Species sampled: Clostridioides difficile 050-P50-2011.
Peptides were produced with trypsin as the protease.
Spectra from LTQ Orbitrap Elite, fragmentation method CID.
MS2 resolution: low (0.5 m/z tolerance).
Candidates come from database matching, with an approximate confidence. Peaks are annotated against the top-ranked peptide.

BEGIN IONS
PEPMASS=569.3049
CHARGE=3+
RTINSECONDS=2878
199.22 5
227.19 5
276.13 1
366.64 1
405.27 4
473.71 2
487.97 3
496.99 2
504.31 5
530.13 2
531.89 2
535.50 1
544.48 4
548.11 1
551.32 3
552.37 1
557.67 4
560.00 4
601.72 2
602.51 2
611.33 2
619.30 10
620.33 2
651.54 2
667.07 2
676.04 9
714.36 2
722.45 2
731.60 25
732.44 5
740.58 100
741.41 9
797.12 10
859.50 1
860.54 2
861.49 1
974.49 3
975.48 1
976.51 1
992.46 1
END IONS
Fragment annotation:
- y3, 405.27
- y4, 504.31
- y5, 619.30
- y8(2+), 496.99
- y10(2+), 611.33
- y11(2+), 676.04
- y12(2+), 740.58
- y13(2+), 797.12
- b2, 227.19
- b8, 974.49
- b9(2+), 544.48
- b11(2+), 651.54
- y12-H2O(2+), 731.60
- a2, 199.22
- y5 isotope, 620.33
- b8 isotope, 975.48
First choice: IIEEKTPYIDVETR, 99%
PTMs: none; Chemical formula: C76H124N18O26; Calculated mass: 1704.8934 Da; Cleavages seen: 9 of 13; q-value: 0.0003; Precursor neutral mass: 1704.893 Da; Order not fixed by the main ion series: K5-T6, P7-Y8, E12-R14